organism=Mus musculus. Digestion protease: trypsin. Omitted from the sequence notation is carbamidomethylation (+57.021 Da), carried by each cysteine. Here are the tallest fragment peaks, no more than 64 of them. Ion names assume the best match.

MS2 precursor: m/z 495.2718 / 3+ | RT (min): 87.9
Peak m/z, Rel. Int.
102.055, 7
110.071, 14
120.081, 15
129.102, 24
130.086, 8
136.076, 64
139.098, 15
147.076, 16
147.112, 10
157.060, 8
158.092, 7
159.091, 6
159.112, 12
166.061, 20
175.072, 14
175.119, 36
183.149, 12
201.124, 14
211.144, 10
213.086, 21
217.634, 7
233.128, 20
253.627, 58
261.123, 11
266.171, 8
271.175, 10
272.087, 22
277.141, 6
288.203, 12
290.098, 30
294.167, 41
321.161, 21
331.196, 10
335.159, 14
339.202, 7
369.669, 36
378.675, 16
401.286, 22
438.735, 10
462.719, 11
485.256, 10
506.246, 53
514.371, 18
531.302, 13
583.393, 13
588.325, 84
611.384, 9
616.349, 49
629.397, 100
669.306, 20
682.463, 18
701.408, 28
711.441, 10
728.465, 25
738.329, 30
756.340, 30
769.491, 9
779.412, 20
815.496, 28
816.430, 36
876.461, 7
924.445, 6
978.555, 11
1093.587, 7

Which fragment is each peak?
175.119 (y(1) +R) | 288.203 (y(2) +L) | 401.286 (y(3) +L) | 514.371 (y(4) +L) | 629.397 (y(5) +S(fo)) | 728.465 (y(6) +V) | 815.496 (y(7) +S) | 978.555 (y(8) +Y) | 1093.587 (y(9) +D) | 294.167 (b(2) +RH) | 506.246 (b(4) +PD) | 253.627 (b(4)++) | 669.306 (b(5) +Y) | 335.159 (b(5)++) | 756.340 (b(6) +S) | 378.675 (b(6)++) | 158.092 (y(1)-NH3) | 271.175 (y(2)-NH3) | 611.384 (y(5)-H2O) | 711.441 (y(6)-NH3) | 277.141 (b(2)-NH3) | 738.329 (b(6)-H2O) | 369.669 (b(6)-H2O++) | 266.171 (a(2)) | 213.086 (internal-PD) | 110.071 (imm(H)) | 136.076 (imm(Y))

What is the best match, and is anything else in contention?
RHPDYSVS(fo)LLLR, probability 90%